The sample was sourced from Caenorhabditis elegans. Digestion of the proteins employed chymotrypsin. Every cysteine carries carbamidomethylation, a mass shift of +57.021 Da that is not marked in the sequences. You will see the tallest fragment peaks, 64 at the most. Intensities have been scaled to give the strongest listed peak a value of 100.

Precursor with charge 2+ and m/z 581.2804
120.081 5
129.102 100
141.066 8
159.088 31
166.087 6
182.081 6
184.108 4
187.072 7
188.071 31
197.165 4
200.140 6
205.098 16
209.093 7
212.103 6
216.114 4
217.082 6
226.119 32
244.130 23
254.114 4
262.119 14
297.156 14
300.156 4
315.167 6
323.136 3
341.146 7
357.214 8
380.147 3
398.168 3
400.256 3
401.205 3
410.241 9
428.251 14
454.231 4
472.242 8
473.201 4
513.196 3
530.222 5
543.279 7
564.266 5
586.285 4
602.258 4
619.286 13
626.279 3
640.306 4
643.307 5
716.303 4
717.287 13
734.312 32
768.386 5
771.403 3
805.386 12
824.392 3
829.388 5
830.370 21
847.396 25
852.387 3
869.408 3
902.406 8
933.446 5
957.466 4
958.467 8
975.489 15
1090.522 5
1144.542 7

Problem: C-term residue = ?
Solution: It is tryptophan (W).

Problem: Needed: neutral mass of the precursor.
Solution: The m/z less the proton mass (1.00728), all multiplied by 2, is 1160.546 Da.

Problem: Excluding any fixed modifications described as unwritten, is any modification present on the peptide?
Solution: No, nothing to report.

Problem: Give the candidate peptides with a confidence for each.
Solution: ADKIDKDNGW [confident]

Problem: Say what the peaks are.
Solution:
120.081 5 unassigned
129.102 100 unassigned
141.066 8 unassigned
159.088 31 unassigned
166.087 6 unassigned
182.081 6 unassigned
184.108 4 unassigned
187.072 7 b2
188.071 31 unassigned
197.165 4 unassigned
200.140 6 unassigned
205.098 16 y1
209.093 7 unassigned
212.103 6 unassigned
216.114 4 unassigned
217.082 6 unassigned
226.119 32 unassigned
244.130 23 unassigned
254.114 4 unassigned
262.119 14 y2
297.156 14 b3-H2O
300.156 4 unassigned
315.167 6 b3
323.136 3 unassigned
341.146 7 unassigned
357.214 8 int DKI
380.147 3 unassigned
398.168 3 unassigned
400.256 3 a4
401.205 3 unassigned
410.241 9 b4-H2O
428.251 14 b4
454.231 4 unassigned
472.242 8 int DKID
473.201 4 int DKDN
513.196 3 unassigned
530.222 5 unassigned
543.279 7 b5
564.266 5 unassigned
586.285 4 unassigned
602.258 4 y5-NH3
619.286 13 y5
626.279 3 unassigned
640.306 4 unassigned
643.307 5 unassigned
716.303 4 y6-H2O
717.287 13 y6-NH3
734.312 32 y6
768.386 5 b7-H2O
771.403 3 unassigned
805.386 12 unassigned
824.392 3 unassigned
829.388 5 y7-H2O
830.370 21 y7-NH3
847.396 25 y7
852.387 3 unassigned
869.408 3 unassigned
902.406 8 unassigned
933.446 5 unassigned
957.466 4 b9
958.467 8 y8-NH3
975.489 15 y8
1090.522 5 y9
1144.542 7 unassigned